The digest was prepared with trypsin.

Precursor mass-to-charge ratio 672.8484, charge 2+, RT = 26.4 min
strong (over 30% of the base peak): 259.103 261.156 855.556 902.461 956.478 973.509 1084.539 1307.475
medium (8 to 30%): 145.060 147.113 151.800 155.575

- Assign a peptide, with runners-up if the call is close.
  1) SGNIADRIEQNK, probability 99%

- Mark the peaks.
  y1 (147.113) | y2 (261.156) | y7 (902.461) | y8 (973.509) | b2 (145.060) | b3 (259.103) | b9 (956.478) | b10 (1084.539)

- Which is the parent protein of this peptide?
  Surfeit locus protein 6 (AN1_LOCUS21330, A0A654FYJ4), residues 346 to 357 (shared; other genes: 3).